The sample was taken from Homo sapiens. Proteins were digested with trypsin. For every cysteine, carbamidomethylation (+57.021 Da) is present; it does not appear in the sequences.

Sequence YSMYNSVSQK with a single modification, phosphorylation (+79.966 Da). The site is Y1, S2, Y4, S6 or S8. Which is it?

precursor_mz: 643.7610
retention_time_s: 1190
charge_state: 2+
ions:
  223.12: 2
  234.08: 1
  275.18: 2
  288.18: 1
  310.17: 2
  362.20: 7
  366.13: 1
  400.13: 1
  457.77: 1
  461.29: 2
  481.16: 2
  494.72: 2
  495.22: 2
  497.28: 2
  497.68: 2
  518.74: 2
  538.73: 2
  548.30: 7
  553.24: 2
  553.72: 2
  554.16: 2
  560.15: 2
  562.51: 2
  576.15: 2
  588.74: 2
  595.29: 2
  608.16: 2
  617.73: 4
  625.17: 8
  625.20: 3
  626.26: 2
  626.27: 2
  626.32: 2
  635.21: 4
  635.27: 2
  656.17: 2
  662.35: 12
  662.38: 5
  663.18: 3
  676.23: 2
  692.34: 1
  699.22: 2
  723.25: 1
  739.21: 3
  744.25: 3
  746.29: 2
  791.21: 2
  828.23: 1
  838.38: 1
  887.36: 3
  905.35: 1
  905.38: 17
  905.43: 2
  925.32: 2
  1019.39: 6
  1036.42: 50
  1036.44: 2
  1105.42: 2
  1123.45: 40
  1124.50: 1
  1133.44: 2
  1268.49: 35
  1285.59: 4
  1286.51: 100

The site of modification is Y4; the peptide is YSMY[+79.9663]NSVSQK. The ions y7 at 905.38 and y8 at 1036.42 fit Y4 and not S2. The observation of y5 at 548.30, b4 at 625.17 and y6 at 662.35 is consistent with Y4 and inconsistent with S6. Looking at y7 at 905.38, y8 at 1036.42 and y9 at 1123.45, the match is with Y4, not with Y1.

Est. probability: 99%
Peak identities: y2 at 275.18 | y3 at 362.20 | y5 at 548.30 | y6 at 662.35 | y7 at 905.38 | y8 at 1036.42 | y9 at 1123.45 | b4 at 625.17 | b5 at 739.21 | b7 at 925.32 | y7-18 at 887.36 | y8-17 at 1019.39 | p at 1286.51